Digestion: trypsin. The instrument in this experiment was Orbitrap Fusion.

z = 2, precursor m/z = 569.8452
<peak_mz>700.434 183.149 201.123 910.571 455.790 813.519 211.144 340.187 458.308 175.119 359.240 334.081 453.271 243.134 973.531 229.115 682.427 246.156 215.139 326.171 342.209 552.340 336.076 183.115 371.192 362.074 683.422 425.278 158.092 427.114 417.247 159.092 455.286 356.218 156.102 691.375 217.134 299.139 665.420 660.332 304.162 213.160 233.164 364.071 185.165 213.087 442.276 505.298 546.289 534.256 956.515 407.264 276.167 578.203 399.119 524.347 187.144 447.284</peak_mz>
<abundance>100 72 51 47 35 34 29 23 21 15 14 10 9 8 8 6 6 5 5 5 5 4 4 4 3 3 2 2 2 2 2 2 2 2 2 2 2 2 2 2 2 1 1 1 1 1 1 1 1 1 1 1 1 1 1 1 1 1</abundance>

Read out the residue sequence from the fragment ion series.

With a charge of 2+, the precursor at m/z 569.8452 amounts to 1137.676 Da as a neutral molecule.

The y-ion series, read from the C-terminus, with a start of 19.018 (water plus a proton):
y1 175.119: +156.101 = R
y2 246.156: +71.037 = A
y3 359.240: +113.084 = L/I
y4 458.308: +99.068 = V
y6 700.434: +242.126 = possibly E + L/I, or K + N
y7 813.519: +113.085 = L/I
y8 910.571: +97.052 = P
MH+ - last y ion: 228.11 = possibly D + L/I, or E + V, or M + P

b fragments, read from the N-terminus, starting with one proton (1.007):
b2 229.115: +228.108 = possibly D + L/I, or E + V, or M + P
b3 326.171: +97.056 = P

These singly charged ions give only part of the sequence: (228.108 Da)PL(242.126 Da)VLAR. Each L may be isoleucine.

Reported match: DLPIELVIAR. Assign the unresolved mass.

The gap of 228.108 is DL, calculated 228.111.
The gap of 242.126 is EL, calculated 242.127.
Total: 1137.676 Da calculated, 1137.676 Da from the precursor.

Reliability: almost certain, 99%
Peaks accounted for: 175.119 [y1] | 246.156 [y2] | 359.240 [y3] | 458.308 [y4] | 700.434 [y6] | 813.519 [y7] | 407.264 [y7²⁺] | 910.571 [y8] | 455.790 [y8²⁺] | 229.115 [b2] | 326.171 [b3] | 158.092 [y1-NH3] | 342.209 [y3-NH3] | 682.427 [y6-H2O] | 201.123 [a2] | 183.149 [LP-CO internal] | 185.165 [LV-CO internal] | 211.144 [LP internal] | 213.160 [LV internal] | 215.139 [IE-CO internal] | 243.134 [IE internal] | 340.187 [PIE internal] | 356.218 [IEL internal] | 453.271 [LPIE internal] | 455.286 [IELV internal] | 552.340 [PIELV internal] | 665.420 [PIELVI internal]